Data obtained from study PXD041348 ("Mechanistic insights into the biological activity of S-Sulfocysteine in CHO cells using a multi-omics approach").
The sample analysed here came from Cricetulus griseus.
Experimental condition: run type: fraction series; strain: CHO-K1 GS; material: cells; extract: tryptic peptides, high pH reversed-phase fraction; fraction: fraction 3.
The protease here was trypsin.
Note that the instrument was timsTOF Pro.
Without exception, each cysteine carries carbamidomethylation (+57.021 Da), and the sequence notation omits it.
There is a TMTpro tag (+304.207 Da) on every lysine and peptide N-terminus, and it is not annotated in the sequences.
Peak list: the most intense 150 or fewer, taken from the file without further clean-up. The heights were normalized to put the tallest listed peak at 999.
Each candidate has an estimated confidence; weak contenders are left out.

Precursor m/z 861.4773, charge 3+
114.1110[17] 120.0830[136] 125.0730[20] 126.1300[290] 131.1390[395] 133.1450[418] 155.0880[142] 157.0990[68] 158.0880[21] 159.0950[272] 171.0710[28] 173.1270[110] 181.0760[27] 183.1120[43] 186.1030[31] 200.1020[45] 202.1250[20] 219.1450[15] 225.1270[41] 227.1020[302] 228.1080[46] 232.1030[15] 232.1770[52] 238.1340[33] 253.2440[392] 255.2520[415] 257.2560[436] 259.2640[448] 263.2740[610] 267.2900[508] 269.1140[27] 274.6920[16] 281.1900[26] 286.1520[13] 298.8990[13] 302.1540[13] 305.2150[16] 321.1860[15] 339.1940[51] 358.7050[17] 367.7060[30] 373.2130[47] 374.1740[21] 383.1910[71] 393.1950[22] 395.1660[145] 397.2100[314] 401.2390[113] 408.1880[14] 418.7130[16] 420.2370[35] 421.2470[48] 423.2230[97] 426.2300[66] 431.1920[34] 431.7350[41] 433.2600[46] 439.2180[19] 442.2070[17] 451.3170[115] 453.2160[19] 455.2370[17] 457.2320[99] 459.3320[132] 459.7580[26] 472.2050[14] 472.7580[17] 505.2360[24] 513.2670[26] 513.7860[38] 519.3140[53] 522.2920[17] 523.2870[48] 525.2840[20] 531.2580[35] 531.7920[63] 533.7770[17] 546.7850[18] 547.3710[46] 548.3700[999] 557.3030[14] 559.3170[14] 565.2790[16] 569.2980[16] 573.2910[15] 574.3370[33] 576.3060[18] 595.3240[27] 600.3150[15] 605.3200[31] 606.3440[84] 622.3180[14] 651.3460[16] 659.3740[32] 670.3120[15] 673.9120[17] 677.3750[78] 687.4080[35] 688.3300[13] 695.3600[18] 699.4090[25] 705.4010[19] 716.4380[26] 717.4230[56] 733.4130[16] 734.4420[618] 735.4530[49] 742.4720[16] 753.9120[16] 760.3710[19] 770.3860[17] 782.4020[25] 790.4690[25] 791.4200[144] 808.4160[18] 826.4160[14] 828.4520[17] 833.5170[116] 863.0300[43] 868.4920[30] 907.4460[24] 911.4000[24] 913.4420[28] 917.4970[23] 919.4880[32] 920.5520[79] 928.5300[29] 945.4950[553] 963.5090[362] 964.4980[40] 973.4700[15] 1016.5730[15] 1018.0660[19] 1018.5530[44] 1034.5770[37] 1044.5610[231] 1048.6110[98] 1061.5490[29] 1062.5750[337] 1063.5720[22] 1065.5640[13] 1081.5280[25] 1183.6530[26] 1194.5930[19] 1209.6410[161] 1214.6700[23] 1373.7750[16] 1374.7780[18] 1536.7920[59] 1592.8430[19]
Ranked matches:
#1 DVSAGGATVFPEVGASVWPK	0.99
Formula: C106[13C]14H186N24[15N]4O34 | Theoretical neutral mass: 2581.4037 Da | Error: +2.5 ppm | Intensity explained: 44% | Peptide ends: one end was not made by the enzyme | Order taken from the database: A7-T8, P11-E12, G14-A15
Peak identities: 451.3170 = y1; 548.3700 = y2; 274.6920 = y2++; 734.4420 = y3; 833.5170 = y4; 920.5520 = y5; 1048.6110 = y7; 574.3370 = y8++; 1373.7750 = y10; 420.2370 = b1; 519.3140 = b2; 606.3440 = b3; 677.3750 = b4; 791.4200 = b6; 963.5090 = b8; 1062.5750 = b9; 1209.6410 = b10; 716.4380 = y3-H2O; 717.4230 = y3-NH3; 659.3740 = b4-H2O; 945.4950 = b8-H2O; 1044.5610 = b9-H2O; 1034.5770 = a9; 383.1910 = internal PEVG; 120.0830 = immonium F; 305.2150 = intact tag; 126.1300 = reporter; 131.1390 = reporter; 133.1450 = reporter; 1063.5720 = b9 13C; 1374.7780 = y10 13C